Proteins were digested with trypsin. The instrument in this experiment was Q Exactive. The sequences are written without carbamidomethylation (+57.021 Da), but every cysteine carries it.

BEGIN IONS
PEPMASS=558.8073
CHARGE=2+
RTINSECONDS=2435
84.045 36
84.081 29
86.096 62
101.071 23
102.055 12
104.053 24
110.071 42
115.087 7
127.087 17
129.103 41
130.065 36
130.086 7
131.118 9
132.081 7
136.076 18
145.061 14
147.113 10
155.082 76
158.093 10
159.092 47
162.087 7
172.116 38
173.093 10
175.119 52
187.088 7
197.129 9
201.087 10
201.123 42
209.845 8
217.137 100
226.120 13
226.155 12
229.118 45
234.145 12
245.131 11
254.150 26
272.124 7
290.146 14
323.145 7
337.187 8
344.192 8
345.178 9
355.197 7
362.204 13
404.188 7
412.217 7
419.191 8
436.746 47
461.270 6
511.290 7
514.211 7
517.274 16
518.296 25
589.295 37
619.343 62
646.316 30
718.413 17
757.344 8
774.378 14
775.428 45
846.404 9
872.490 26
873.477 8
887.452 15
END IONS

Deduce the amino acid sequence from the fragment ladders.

The uncharged mass of the precursor at m/z 558.8073 (2+) is 1115.600 Da.

Start at 19.018 (water plus a proton) and follow the y series from the C-terminus:
y1 147.113: +128.095 = K
y2 234.145: +87.032 = S
y3 362.204: +128.059 = Q
y4 461.270: +99.066 = V
y5 518.296: +57.026 = G
y6 619.343: +101.047 = T
y7 718.413: +99.070 = V
y8 775.428: +57.015 = G
y9 872.490: +97.062 = P
From the final y ion to the full peptide (MH+): 244.12 = perhaps F + P, or L/I + M (order unknown)

Together the steps give <gap 244.12>PGVTGVQSK, with each open stretch written as its mass.

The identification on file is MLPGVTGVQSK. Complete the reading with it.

ML accounts for the 244.12 gap (calc. 244.125).
Calculated mass 1115.601 Da; observed 1115.600 Da.

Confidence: 99%
Labelled peaks: {"y1 +K": 147.113, "y2 +S": 234.145, "y3 +Q": 362.204, "y4 +V": 461.270, "y5 +G": 518.296, "y6 +T": 619.343, "y7 +V": 718.413, "y8 +G": 775.428, "y9 +P": 872.490, "y9 2+": 436.746, "b2 +ML": 245.131, "y1-H2O": 129.103, "y1-NH3": 130.086, "y3-H2O": 344.192, "y3-NH3": 345.178, "a2": 217.137, "internal PGV": 254.150, "internal PGVT": 355.197, "internal PGVTG": 412.217, "internal PGVTGV": 511.290, "imm Q-NH3": 84.045, "imm K-NH3": 84.081, "imm L/I": 86.096, "imm Q": 101.071, "imm M": 104.053}